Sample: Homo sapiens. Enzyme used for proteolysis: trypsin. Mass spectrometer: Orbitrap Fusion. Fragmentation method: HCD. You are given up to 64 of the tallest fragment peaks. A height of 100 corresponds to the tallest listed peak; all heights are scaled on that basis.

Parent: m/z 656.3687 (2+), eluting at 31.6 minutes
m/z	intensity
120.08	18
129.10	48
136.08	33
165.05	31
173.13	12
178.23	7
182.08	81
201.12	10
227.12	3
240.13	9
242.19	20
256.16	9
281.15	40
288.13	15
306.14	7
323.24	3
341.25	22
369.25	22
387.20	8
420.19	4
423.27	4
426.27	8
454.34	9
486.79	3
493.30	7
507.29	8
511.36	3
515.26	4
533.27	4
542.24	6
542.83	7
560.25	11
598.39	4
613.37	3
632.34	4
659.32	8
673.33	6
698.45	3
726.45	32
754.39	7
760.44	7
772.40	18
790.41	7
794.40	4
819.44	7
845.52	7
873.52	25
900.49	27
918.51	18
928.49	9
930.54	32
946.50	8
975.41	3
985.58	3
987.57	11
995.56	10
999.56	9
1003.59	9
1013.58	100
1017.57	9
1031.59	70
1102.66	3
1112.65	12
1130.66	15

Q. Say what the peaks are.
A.
| m/z | ion |
|---|---|
| 182.08 | y1 +Y |
| 281.15 | y2 +V |
| 242.19 | b2 +IK |
| 341.25 | b3 +V |
| 454.34 | b4 +L |
| 511.36 | b5 +G |
| 598.39 | b6 +S |
| 726.45 | b8 +GA |
| 873.52 | b9 +F |
| 930.54 | b10 +G |
| 1031.59 | b11 +T |
| 1130.66 | b12 +V |
| 323.24 | b3-H2O |
| 1013.58 | b11-H2O |
| 507.29 | b11-H2O++ |
| 1112.65 | b12-H2O |
| 698.45 | a8 |
| 845.52 | a9 |
| 1003.59 | a11 |
| 1102.66 | a12 |
| 173.13 | int(TV-CO) |
| 201.12 | int(TV) |
| 288.13 | int(FGT-H2O) |
| 306.14 | int(FGT) |
| 120.08 | imm. F |
| 136.08 | imm. Y |

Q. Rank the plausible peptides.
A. IKVLGSGAFGTVY, probability 0.99

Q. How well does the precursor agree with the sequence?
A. Theory gives m/z 656.3690; the error is then -0.4 ppm.

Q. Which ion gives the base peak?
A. The peak at m/z 1013.58 belongs to b11-H2O, i.e. the first 11 residues (IKVLGSGAFGT), charge 1+ after loss of water.